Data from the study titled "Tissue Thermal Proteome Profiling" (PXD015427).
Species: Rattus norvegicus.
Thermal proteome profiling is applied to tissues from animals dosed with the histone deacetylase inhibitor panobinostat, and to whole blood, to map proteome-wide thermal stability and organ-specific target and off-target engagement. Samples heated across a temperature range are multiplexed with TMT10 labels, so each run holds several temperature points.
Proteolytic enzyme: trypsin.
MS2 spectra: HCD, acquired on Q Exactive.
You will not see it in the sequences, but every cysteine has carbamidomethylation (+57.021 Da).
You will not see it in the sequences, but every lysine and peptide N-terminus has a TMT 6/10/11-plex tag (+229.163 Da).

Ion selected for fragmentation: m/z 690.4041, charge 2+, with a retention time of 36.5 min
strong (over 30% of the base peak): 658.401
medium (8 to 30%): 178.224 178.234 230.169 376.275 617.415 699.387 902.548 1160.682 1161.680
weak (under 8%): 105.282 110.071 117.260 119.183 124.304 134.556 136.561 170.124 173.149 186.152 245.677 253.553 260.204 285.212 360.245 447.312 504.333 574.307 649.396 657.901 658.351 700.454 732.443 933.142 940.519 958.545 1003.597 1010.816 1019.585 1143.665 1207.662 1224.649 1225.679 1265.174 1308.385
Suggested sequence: M(+15.99)TGLDLQK (high)
Molecular formula: C54[13C]8H108N12[15N]2O18S
Mass error: +2.9 ppm
Matched intensity: 60%
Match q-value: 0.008
Protein: Mitochondrial ribosomal protein S22 (Mrps22, Q0D2L2)
Protein's organism: Rattus norvegicus
Observed mass: 1378.794 Da
Interpreted peaks:
| m/z | ion |
|---|---|
| 376.28 | y1 |
| 504.33 | y2 |
| 617.42 | y3 |
| 732.44 | y4 |
| 902.55 | y6 |
| 1003.60 | y7 |
| 699.39 | b5-CH4SO |
| 658.40 | prec-CH4SO²⁺ |
| 230.17 | tag ion |